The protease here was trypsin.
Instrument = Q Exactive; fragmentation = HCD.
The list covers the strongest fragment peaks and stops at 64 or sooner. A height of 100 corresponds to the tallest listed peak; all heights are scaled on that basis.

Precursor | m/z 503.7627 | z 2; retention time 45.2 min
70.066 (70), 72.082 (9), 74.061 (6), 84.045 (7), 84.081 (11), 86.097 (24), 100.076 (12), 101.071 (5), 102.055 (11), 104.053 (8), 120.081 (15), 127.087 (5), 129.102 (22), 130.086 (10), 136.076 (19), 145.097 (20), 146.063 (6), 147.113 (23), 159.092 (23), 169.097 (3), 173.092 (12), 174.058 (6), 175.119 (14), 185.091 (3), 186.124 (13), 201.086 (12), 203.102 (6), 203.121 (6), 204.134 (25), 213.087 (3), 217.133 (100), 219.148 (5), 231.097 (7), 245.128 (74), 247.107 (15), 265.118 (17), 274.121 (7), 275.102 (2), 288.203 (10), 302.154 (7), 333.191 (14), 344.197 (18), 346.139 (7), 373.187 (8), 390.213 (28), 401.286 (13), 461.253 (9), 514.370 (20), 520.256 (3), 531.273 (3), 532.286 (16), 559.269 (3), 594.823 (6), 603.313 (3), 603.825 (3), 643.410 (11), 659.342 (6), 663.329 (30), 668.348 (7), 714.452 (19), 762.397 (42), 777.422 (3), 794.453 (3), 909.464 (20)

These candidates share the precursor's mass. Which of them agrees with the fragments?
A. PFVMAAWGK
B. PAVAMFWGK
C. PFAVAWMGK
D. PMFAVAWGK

A
b and y ion matches: 10 for A, 5 for B, 5 for C and 5 for D.

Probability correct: 0.99
Assignments: 70.07 Imm-P; 72.08 Imm-V; 84.08 Imm-K-NH3; 104.05 Imm-M; 120.08 Imm-F; 129.10 y1-H2O; 130.09 y1-NH3; 147.11 y1; 159.09 Imm-W; 186.12 y2-H2O; 204.13 y2; 217.13 a2; 245.13 b2; 274.12 MAA internal; 302.15 VMA internal; 344.20 b3; 373.19 y3-NH3; 390.21 y3; 461.25 y4; 532.29 y5; 663.33 y6; 762.40 y7; 909.46 y8